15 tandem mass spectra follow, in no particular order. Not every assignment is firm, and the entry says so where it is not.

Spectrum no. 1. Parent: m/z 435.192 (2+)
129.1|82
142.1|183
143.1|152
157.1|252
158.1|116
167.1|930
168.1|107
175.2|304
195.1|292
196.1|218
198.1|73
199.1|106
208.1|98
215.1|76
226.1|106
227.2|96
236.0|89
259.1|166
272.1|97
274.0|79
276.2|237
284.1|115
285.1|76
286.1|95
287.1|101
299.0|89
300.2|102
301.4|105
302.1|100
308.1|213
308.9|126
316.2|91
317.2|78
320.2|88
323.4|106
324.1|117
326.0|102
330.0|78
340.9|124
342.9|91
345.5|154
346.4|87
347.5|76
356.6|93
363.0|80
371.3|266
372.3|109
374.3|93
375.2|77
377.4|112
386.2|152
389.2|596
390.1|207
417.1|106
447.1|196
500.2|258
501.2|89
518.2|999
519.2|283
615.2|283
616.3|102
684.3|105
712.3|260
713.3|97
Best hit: SS[Phospho]PELTR
Reliability: strong, 85%
Lower-ranked matches: S[Phospho]SPELTR, very weak, 10%
Localization is not certain.
Matched peaks for the first candidate: y4 at 518.2, y3 at 389.2, y1 at 175.2, y4 isotope at 519.2, y4-H2O at 500.2, b2-H3PO4 or y1-H2O at 157.1, y2 at 276.2, y3 isotope at 390.1, y2-NH3 at 259.1, parent-H3PO4++ at 386.2, a3 at 324.1, y6-H3PO4 at 684.3, y4-H2O isotope at 501.2

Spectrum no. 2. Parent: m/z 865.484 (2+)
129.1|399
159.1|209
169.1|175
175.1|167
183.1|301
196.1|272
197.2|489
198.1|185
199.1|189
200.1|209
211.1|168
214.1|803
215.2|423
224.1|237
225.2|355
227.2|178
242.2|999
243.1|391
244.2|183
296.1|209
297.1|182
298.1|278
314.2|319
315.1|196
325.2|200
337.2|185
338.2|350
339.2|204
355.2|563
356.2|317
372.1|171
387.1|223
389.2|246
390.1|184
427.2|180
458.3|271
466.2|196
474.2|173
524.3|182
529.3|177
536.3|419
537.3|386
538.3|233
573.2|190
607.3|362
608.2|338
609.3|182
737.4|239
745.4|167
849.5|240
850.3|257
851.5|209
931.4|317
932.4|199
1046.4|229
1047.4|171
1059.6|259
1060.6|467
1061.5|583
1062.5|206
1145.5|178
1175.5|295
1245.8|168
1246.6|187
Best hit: unidentified

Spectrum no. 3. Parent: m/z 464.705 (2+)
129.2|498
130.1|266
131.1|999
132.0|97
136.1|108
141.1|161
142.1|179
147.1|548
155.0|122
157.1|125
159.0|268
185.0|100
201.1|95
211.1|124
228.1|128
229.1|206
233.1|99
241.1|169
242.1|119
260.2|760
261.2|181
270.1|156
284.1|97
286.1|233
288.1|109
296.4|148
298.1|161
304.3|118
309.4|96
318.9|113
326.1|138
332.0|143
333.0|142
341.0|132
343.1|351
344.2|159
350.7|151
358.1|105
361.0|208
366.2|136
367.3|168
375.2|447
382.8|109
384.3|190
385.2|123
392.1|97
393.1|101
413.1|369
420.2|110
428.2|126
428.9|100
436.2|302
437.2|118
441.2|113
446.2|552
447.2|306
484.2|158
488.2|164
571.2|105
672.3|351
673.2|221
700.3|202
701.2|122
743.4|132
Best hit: SS[Phospho]ADLDLK
Reliability: weak, 60%
Lower-ranked matches: S[Phospho]SADLDLK, very weak, 35%
Localization is not certain.
Matched peaks for the first candidate: y2 at 260.2, y1 at 147.1, y1-H2O at 129.2, y3 at 375.2, b4-H3PO4 at 343.1, y4 at 488.2, a3 at 298.1, b3 at 326.1, y7-H3PO4 at 743.4, b3-H3PO4 at 228.1, b2-H3PO4 at 157.1, b6-H3PO4 at 571.2

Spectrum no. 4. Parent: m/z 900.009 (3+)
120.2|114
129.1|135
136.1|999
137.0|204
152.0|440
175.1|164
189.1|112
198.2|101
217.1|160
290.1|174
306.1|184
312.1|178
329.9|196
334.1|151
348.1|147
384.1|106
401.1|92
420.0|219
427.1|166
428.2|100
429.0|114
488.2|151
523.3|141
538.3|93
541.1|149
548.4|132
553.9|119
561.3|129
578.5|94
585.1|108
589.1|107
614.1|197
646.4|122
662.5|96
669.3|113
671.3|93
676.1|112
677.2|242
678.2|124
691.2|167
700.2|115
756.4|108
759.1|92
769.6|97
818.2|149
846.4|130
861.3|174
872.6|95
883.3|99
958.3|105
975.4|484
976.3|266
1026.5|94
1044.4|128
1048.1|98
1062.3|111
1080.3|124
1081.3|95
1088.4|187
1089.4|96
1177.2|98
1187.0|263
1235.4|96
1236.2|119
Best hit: SEESKDDDSSVADFLNS[Phospho]DEEEDR
Reliability: very strong, 99%
Matched peaks: y8-H3PO4 or b9-H2O at 975.4, y5 at 677.2, y9-H3PO4 at 1088.4, y7-H3PO4 or b16-H2O++ at 861.3, y2 at 290.1, y1 at 175.1, b2 at 217.1, b5 at 561.3, b10 at 1080.3, y5 isotope at 678.2, imm. F at 120.2, a2 at 189.1, b10-H2O at 1062.3, y20++ at 1177.2, y10-H3PO4 at 1235.4, y9-H3PO4 isotope at 1089.4, b10 isotope at 1081.3, y3-H2O at 401.1

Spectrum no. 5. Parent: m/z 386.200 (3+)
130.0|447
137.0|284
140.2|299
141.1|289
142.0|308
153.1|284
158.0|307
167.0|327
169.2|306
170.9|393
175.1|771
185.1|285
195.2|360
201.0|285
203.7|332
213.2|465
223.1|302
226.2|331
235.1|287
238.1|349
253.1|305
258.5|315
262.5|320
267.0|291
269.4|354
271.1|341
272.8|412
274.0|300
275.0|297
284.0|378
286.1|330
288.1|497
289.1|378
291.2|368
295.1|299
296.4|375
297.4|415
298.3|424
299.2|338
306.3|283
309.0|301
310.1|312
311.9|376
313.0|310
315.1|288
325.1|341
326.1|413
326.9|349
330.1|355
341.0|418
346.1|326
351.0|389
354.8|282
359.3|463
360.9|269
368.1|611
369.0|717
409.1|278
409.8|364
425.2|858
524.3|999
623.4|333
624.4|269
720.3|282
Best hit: T[Phospho]PASPVVHIR
Reliability: moderate, 80%
Lower-ranked matches: TPAS[Phospho]PVVHIR, very weak, 15%
Localization is not certain.
Matched peaks for the first candidate: y4 at 524.3, y3 at 425.2, y1 at 175.1, y2 at 288.1, y5 at 623.4, b2++ at 140.2, y6 at 720.3, a4 at 409.1, y6++ at 360.9

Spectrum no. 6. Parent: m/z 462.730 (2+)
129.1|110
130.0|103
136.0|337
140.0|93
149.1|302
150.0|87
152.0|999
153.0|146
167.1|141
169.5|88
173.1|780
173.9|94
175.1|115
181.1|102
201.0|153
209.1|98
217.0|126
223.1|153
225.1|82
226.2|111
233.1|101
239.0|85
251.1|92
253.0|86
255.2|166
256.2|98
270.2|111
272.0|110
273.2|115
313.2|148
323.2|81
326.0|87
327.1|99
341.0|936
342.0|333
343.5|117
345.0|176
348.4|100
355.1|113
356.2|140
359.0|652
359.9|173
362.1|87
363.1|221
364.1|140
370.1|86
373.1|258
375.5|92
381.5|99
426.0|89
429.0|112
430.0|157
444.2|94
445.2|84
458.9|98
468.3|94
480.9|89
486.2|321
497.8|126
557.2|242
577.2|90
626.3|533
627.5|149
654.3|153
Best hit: SLS[Phospho]ALTPR
Reliability: strong, 95%
Matched peaks: b4-H3PO4 at 341.0, a2 at 173.1, y6-H3PO4 at 626.3, y4 at 486.2, y3 at 373.1, y5 at 557.2, b2 at 201.0, y6-H3PO4 isotope at 627.5, y1 at 175.1, b3-H3PO4 or y5-H2O++ at 270.2, y2 at 272.0

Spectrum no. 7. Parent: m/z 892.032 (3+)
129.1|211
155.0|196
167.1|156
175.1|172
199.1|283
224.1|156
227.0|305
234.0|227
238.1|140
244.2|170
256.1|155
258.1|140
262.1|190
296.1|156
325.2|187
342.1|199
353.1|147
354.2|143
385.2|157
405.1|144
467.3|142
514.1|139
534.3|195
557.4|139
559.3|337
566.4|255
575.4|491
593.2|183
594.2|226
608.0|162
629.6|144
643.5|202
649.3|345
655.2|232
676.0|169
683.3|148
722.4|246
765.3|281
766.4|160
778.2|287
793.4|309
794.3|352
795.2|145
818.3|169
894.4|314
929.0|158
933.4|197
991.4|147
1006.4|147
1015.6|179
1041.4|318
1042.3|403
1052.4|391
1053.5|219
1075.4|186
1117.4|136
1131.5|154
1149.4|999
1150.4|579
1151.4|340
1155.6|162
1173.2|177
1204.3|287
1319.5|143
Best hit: TS[Phospho]PEPQRENAS[Phospho]PAPGTTAEEAMSR
Reliability: moderate, 80%
Lower-ranked matches: T[Phospho]SPEPQRENAS[Phospho]PAPGTTAEEAMSR, very weak, 10%
Localization is not certain.
Matched peaks for the first candidate: y11 at 1149.4, y11 isotope at 1150.4, y11++ at 575.4, y19++ at 1042.3, y10 at 1052.4, b19++ at 1041.4, y8 at 894.4, y7 at 793.4, y6 at 722.4, y10 isotope at 1053.5, y2 at 262.1, y5 at 593.2, y1 at 175.1, y2-H2O at 244.2, y18-H3PO4++ at 929.0, y11-H2O at 1131.5

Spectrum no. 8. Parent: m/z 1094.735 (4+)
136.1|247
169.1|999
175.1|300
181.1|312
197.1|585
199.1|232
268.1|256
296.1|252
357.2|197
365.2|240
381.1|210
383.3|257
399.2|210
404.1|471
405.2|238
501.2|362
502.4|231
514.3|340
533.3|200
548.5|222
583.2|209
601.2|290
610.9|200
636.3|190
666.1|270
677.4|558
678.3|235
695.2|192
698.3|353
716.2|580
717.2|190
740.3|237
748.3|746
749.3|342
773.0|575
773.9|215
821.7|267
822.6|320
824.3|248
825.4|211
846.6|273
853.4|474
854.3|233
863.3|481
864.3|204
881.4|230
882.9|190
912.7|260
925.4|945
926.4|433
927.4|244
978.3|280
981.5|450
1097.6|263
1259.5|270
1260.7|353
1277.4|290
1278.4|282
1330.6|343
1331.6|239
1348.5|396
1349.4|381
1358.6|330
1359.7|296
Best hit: no confident match

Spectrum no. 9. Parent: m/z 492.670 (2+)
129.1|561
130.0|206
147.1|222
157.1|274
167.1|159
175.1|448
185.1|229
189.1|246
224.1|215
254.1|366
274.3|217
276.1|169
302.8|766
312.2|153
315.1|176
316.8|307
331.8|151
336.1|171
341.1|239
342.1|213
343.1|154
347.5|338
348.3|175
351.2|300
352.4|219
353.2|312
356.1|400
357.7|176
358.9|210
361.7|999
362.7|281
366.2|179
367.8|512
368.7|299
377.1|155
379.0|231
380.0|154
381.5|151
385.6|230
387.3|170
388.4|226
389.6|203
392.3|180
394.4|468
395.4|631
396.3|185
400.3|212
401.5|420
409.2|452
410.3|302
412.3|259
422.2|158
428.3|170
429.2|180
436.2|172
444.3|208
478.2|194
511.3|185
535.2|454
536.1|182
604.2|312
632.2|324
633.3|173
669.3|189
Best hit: SPS[Phospho]GS[Phospho]PHR
Reliability: moderate, 80%
Lower-ranked matches: S[Phospho]PSGS[Phospho]PHR, very weak, 20%
Localization is not certain.
Matched peaks for the first candidate: y5-H3PO4 at 535.2, y3 at 409.2, y1 at 175.1, b3-H3PO4 at 254.1, a2 or y1-H2O at 157.1, b2 at 185.1, y4-H3PO4 or b5-H3PO4 at 478.2, y5-H3PO4 isotope at 536.1, b2-H2O at 167.1, y2 at 312.2

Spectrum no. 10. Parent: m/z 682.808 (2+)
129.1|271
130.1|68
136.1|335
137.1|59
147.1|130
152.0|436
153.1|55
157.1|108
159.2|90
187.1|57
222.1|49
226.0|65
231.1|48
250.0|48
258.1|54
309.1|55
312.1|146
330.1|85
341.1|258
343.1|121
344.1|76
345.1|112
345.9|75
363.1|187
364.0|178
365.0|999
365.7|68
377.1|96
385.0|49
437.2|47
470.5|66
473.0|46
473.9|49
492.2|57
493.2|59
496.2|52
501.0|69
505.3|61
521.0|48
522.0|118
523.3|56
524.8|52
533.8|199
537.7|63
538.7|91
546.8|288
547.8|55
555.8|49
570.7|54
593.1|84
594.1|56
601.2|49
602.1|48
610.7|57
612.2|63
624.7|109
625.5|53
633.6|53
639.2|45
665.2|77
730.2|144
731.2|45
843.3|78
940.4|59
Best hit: GVTS[Phospho]PLHTDTEK
Reliability: moderate, 65%
Lower-ranked matches: GVT[Phospho]SPLHTDTEK, very weak, 30%
Localization is not certain.
Matched peaks for the first candidate: a2 or y1-H2O at 129.1, y6 at 730.2, y1 at 147.1, b5 at 522.0, b2 at 157.1, y3 at 377.1, y5 at 593.1, y7 at 843.3, y6++ at 365.7, y8 at 940.4, y4 at 492.2, y6 isotope at 731.2

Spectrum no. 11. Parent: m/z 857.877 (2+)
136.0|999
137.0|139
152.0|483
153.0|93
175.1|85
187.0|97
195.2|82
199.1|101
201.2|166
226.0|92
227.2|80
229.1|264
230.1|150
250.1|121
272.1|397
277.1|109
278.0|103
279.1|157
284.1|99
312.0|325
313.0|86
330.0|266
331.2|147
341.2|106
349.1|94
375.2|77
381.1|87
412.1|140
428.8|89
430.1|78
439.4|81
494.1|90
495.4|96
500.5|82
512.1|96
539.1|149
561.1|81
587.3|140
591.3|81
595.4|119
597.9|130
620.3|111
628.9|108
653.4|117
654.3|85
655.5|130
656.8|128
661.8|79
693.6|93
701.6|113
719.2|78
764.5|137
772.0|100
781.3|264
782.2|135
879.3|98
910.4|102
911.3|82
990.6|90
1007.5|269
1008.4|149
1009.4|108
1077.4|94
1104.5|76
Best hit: VETLS[Phospho]PEGALQAS[Phospho]PR
Reliability: very strong, 99%
Matched peaks: y2 at 272.1, b3-H2O at 312.0, y10-H3PO4 at 1007.5, b3 at 330.0, b2 at 229.1, y8-H3PO4 at 781.3, a2 at 201.2, y4-H3PO4 at 412.1, y8-H3PO4 isotope at 782.2, y6-H3PO4 at 653.4, y3-H3PO4 at 341.2, y9-H3PO4 at 910.4, y8 at 879.3, b5-H3PO4 at 512.1, b10 at 1077.4, y1 at 175.1

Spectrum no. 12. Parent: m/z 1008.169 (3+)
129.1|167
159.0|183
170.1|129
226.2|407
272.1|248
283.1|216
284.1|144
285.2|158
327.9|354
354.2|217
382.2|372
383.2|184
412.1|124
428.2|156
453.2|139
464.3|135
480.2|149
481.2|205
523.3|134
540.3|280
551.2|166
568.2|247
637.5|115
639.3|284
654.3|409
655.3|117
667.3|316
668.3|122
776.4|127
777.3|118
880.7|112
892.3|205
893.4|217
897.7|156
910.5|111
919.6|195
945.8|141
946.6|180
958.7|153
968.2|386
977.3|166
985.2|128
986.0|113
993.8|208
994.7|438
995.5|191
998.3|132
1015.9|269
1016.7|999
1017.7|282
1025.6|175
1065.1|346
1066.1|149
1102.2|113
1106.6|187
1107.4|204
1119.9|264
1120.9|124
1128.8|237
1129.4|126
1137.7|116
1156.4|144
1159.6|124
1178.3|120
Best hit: no peptide assigned

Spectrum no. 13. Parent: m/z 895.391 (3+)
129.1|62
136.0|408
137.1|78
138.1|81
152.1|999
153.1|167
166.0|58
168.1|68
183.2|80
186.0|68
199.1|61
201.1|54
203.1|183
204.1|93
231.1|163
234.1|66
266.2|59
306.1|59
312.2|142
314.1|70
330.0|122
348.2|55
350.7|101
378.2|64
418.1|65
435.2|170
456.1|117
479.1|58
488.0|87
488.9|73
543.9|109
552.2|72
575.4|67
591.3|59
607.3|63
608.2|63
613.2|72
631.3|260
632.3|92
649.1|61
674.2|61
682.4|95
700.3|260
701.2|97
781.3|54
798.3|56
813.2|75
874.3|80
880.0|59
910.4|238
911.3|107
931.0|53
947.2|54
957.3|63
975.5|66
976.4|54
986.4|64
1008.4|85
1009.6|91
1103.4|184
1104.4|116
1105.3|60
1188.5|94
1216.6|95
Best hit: TEEDRENTQIDDTEPLS[Phospho]PVSNSK
Reliability: very strong, 99%
Matched peaks: y6 at 631.3, y7-H3PO4 at 700.3, y9-H3PO4 at 910.4, b9 at 1103.4, a2 at 203.1, y4 at 435.2, b2 at 231.1, y8++ or y9-H3PO4++ at 456.1, b9 isotope at 1104.4, y7-H3PO4++ at 350.7, y7-H3PO4 isotope at 701.2, b10 at 1216.6, a10 at 1188.5, y6 isotope at 632.3, y9 at 1008.4, b7 at 874.3, b9++ at 552.2, b8 at 975.5, y2 at 234.1, y4-NH3 at 418.1, b8-H2O at 957.3, y1-H2O at 129.1, y7 at 798.3, y3 at 348.2, y7-NH3 at 781.3

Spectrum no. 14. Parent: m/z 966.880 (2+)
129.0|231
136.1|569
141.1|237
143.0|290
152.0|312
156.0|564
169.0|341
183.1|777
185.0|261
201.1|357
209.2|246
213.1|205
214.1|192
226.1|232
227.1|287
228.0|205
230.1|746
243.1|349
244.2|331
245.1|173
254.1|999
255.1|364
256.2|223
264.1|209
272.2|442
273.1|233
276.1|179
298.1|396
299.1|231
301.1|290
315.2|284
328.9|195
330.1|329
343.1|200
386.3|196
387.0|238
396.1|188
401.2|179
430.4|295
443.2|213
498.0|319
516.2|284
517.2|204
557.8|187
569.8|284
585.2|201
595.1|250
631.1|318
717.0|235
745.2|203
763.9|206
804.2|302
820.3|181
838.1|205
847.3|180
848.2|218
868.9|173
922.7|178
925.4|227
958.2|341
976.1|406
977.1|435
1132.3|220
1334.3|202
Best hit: ISAAASDSGVES[Phospho]FDEGSSH
Reliability: strong, 95%
Matched peaks: b3-H2O at 254.1, b2-H2O at 183.1, y1 at 156.0, b3 at 272.2, b2 at 201.1, y2 at 243.1, parent-H2O++ at 958.2, y3 at 330.1, y6 at 631.1, y5 at 516.2, a4 at 315.2, y4 at 387.0, y13++ at 717.0, y2-NH3 at 226.1, y11-H3PO4 at 1132.3, b4 at 343.1, a5 at 386.3, b5-H2O at 396.1, y8-H3PO4 at 847.3

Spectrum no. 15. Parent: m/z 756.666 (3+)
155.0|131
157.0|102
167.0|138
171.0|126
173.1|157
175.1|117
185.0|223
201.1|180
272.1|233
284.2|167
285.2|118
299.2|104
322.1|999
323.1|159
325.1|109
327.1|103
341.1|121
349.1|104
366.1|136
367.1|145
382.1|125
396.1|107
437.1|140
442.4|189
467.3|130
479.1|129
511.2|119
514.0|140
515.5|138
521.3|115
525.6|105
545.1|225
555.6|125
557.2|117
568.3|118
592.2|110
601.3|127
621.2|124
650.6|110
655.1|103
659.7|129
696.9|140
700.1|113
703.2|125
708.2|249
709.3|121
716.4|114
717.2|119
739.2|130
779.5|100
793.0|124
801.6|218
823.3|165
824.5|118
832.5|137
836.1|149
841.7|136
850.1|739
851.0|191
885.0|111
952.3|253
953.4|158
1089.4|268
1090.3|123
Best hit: LSTTPS[Phospho]PTNSLHEDGVDDFR
Reliability: moderate, 70%
Lower-ranked matches: LSTTPSPTNS[Phospho]LHEDGVDDFR, very weak, 15%; LSTTPSPT[Phospho]NSLHEDGVDDFR, very weak, 10%
Localization is not certain.
Matched peaks for the first candidate: y2 at 322.1, b16-H2O++ at 850.1, y9 at 1089.4, y8 at 952.3, y6 at 708.2, y9++ at 545.1, y14++ at 801.6, b2 at 201.1, y7 at 823.3, y8 isotope at 953.4, a2 at 173.1, y3 at 437.1, y9 isotope at 1090.3, y6 isotope at 709.3, y1 at 175.1, y15++ at 885.0, y1-H2O at 157.0

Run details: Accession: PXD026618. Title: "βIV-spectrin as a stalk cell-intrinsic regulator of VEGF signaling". Source species: Mus musculus. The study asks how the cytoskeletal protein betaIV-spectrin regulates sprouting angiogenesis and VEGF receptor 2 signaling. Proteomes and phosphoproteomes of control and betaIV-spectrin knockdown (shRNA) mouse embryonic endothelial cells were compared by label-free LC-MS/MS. Instrument: Orbitrap Fusion Lumos. Low-resolution MS/MS; allow 0.5 m/z on fragment masses.